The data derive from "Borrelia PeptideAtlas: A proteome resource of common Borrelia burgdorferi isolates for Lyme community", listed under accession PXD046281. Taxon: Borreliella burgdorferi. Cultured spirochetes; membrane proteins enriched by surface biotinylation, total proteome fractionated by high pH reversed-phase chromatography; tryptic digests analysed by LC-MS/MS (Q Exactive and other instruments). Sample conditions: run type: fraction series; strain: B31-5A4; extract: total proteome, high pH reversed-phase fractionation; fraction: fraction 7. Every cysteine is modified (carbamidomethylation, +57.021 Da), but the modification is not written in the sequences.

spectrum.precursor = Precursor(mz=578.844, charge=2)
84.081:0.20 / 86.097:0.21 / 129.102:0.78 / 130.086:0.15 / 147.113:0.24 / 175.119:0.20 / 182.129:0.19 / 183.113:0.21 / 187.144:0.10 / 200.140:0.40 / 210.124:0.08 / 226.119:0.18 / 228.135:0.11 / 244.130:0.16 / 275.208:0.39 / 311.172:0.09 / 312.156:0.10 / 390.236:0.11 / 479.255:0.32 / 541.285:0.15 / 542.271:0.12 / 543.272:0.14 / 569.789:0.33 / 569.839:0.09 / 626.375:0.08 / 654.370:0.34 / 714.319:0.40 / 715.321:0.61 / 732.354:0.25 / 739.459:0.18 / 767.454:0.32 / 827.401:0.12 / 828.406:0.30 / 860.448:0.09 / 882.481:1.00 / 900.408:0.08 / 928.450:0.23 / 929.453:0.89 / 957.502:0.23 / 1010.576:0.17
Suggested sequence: (+42.01)-KEQLIIDKK
Assignment confidence: 90%
Modified residues: acetylation on the N-terminus
Formula: C52H93N13O16
Calculated mass: 1155.6863 Da
Intensity explained: 43%
Annotation: 84.081 immonium K-NH3, 86.097 immonium L/I, 129.102 y1-H2O, 130.086 y1-NH3, 147.113 y1, 275.208 y2, 390.236 y3, 541.285 b4, 569.839 precursor-H2O 2+, 626.375 a5, 654.370 b5, 739.459 a6, 767.454 b6, 882.481 b7, 1010.576 b8